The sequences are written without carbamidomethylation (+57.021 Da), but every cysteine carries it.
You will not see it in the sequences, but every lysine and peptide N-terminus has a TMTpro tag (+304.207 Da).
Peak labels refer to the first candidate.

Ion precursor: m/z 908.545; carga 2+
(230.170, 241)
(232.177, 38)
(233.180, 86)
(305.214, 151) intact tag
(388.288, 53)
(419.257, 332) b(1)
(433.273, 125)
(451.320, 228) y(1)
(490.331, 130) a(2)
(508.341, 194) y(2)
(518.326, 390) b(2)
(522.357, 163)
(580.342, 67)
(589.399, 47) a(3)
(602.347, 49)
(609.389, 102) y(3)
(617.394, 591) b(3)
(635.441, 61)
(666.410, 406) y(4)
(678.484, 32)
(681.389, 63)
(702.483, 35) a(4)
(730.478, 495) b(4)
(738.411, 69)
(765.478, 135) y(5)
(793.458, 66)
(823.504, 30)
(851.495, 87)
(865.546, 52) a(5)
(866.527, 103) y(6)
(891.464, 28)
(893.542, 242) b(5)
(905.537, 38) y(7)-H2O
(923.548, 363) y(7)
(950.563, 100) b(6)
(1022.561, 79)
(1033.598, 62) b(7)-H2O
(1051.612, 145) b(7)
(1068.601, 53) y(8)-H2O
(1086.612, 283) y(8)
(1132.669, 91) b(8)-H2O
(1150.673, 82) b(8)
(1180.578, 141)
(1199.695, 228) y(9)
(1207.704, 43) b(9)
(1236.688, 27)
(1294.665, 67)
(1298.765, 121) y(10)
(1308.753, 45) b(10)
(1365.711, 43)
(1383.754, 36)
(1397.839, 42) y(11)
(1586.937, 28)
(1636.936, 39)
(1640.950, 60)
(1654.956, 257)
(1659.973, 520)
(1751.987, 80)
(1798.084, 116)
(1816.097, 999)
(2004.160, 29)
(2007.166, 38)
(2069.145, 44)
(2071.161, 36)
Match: NVVLYGTVGTGK, near certain
Intensity explained: 58% | Bond coverage: 11 of 11 | Taxon: Python bivittatus | Precursor neutral mass: 1815.075 Da

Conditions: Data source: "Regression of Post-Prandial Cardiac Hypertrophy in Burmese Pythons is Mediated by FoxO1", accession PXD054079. Species sampled: Python bivittatus. The sample: material: heart ventricle tissue; mixed: pooled feeding timepoints (TMT multiplex). Protein digestion was performed with trypsin. Source instrument: Q Exactive HF-X. The software merged each recognised isotope cluster into one peak at charge 1.